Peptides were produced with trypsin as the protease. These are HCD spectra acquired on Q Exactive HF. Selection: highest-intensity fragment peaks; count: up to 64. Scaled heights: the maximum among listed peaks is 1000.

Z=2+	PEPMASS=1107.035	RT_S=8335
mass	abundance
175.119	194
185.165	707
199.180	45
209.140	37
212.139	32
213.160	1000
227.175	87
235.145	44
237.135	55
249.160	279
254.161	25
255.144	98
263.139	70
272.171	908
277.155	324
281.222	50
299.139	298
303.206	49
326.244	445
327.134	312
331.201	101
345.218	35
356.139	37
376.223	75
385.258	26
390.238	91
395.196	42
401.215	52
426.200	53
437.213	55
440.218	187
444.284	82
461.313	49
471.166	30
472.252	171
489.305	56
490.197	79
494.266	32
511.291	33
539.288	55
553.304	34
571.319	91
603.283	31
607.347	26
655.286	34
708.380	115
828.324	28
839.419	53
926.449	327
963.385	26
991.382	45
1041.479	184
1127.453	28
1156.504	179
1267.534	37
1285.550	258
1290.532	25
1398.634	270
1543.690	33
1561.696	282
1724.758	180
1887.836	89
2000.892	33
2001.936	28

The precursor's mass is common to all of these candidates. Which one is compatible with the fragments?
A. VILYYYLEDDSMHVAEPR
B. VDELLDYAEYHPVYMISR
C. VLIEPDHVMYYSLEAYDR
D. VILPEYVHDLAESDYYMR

Option: A; peptide: VILYYYLEDDSMHVAEPR.

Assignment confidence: 0.99
Marked peaks: y1+ 175.119 | y2+ 272.171 | y3+ 401.215 | y4+ 472.252 | y5+ 571.319 | y6+ 708.380 | y7+ 839.419 | y8+ 926.449 | y9+ 1041.479 | y10+ 1156.504 | y11+ 1285.550 | y12+ 1398.634 | y13+ 1561.696 | y14+ 1724.758 | y15+ 1887.836 | y16+ 2000.892 | b2+ 213.160 | b3+ 326.244 | b4+ 489.305 | y2-H2O+ 254.161 | y2-NH3+ 255.144 | y5-H2O+ 553.304 | y11-H2O+ 1267.534 | y13-H2O+ 1543.690 | a2+ 185.165 | a4+ 461.313 | int. IL-CO 199.180 | int. HV-CO 209.140 | int. IL 227.175 | int. HV 237.135 | int. LY-CO 249.160 | int. LY 277.155 | int. YY-CO 299.139 | int. YY 327.134 | int. SMH 356.139 | int. ILY 390.238 | int. HVAE 437.213 | int. LYY 440.218 | int. DSMH 471.166 | int. YYY 490.197 | int. LYYY 603.283